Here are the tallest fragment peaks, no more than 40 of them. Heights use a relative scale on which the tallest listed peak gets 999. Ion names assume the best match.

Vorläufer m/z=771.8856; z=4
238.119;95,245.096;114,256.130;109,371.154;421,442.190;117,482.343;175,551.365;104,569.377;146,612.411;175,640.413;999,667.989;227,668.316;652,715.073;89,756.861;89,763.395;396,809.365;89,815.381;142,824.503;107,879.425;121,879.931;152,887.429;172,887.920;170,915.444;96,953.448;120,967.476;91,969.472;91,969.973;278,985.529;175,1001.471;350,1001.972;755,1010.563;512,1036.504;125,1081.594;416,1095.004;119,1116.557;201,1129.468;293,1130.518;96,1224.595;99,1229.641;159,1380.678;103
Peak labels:
- 879.425: y15++
- 879.931: y15++ M+1
- 1224.595: y10
- 1380.678: y12
Proposed sequence: RVVISIPSADASMFVMGVNQDKYDNSLK (confidence 60%)
Measured neutral mass: 3083.513 Da

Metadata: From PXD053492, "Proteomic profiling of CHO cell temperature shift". Taxonomy: Cricetulus griseus. Conditions of this sample: strain: CHO-K1 (monoclonal antibody producing); material: cells; medium: SFM-II; treatment: temperature shift to 31 °C. Peptides were generated by digestion with trypsin. The measurements used Orbitrap Eclipse as the mass spectrometer and HCD for fragmentation.